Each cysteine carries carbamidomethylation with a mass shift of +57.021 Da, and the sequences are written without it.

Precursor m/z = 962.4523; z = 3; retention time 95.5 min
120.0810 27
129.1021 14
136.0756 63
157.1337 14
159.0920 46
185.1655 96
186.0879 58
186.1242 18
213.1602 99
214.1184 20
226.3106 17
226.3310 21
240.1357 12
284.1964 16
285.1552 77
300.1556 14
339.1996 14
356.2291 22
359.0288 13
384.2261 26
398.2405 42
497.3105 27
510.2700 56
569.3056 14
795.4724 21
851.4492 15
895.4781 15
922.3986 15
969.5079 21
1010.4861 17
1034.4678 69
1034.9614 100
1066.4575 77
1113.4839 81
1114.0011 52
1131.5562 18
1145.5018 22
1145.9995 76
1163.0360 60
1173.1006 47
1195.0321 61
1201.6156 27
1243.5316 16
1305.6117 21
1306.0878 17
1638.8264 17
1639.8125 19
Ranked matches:
1. IVANVVGTPELFSEWKEEM[Oxidation]EM[Oxidation]MAGR, probability 40%
2. IVANVVGTPELFSEWKEEM[Oxidation]EMM[Oxidation]AGR, probability 30%
3. IVANVVGTPELFSEWKEEMEM[Oxidation]M[Oxidation]AGR, probability 15%
Too few site-determining ions to place the modification firmly.
Protein's organism: Solanum lycopersicum | Observed mass: 2884.335 Da
Fragment annotation for the leading candidate:
120.0810,F immonium
159.0920,W immonium
185.1655,a2
213.1602,b2
284.1964,b3
285.1552,int. VAN
384.2261,int. VANV
398.2405,b4
497.3105,b5
1034.4678,y17-CH4SO^2+
1034.9614,y17-CH4SO^2+ 13C
1066.4575,y17^2+
1145.5018,y19^2+
1163.0360,y20-CH4SO^2+
1195.0321,y20^2+
1243.5316,y10
Apparently also in the isolation window: ALDWGPGGGPDLIVDDGGDATLLIHEGVK, 3+, precursor 963.15. Ions: b3 300.1556, y5 569.3056, y7 795.4724, y16 1638.8264

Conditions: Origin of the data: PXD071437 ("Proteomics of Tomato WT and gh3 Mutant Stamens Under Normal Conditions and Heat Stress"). Organism of origin: Solanum lycopersicum. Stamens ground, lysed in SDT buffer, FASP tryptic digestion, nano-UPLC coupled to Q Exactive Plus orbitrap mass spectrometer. Conditions of this sample: strain: Micro-Tom; material: stamens from 10 mm floral buds. Peptides were generated by digestion with trypsin.